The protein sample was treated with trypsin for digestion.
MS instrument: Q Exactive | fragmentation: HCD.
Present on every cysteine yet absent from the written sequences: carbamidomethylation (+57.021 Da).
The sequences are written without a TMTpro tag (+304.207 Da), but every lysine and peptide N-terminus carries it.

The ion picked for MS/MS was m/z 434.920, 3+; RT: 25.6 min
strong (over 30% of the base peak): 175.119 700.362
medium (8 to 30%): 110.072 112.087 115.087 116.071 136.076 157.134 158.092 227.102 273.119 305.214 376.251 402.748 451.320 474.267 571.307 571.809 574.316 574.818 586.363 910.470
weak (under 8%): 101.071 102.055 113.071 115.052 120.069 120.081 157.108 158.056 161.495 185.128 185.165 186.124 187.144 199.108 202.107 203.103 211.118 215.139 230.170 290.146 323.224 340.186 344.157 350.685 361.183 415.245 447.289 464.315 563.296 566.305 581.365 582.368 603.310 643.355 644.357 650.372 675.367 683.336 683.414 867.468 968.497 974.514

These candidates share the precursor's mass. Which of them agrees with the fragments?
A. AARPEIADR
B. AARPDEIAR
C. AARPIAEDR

A fits best. Matches (b and y ions) = 10 for A, 6 for B and 7 for C.

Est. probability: 0.99
Peak annotations: imm(E) = 102.06, imm(R-NH3) = 112.09, y1-H2O = 157.11, internal IA-CO = 157.13, y1-NH3 = 158.09, y1 = 175.12, internal IA = 185.13, internal PE-CO = 199.11, internal PE = 227.10, y2-NH3 = 273.12, y2 = 290.15, intact tag = 305.21, internal PEI = 340.19, y3-NH3 = 344.16, y6^2 = 350.69, y3 = 361.18, b1 = 376.25, b5^2 = 415.25, b2 = 447.29, y4 = 474.27, b3-NH3 = 586.36, y5 = 603.31, y6-NH3 = 683.34, b4-NH3 = 683.41, y6 = 700.36, y8-NH3 = 910.47